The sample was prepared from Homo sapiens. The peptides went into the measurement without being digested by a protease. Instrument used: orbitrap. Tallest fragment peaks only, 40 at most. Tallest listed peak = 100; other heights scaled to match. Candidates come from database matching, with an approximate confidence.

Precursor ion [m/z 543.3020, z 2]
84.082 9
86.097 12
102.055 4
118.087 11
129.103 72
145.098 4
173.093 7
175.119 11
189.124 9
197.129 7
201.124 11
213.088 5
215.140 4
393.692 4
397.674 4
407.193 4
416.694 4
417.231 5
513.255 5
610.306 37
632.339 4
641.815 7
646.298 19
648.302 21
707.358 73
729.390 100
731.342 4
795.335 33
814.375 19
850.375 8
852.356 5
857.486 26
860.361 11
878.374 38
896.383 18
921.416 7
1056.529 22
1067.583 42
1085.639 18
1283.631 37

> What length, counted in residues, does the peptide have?
It contains 9 residues.

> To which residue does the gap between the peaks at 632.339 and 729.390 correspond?
The gap equals 97.051 and corresponds to proline (P), which has a residue mass of 97.053.

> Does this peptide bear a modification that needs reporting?
Modifications to report: none.

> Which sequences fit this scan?
EVKPNLTER
Confidence: fairly confident

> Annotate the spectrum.
84.082 immonium K-NH3, 86.097 immonium L/I, 102.055 a1, 175.119 y1, 201.124 a2, 632.339 y5, 729.390 y6, 857.486 y7

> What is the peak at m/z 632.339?
The ion observed at m/z 632.339 is y5. It represents the last 5 residues (NLTER), charge 1+.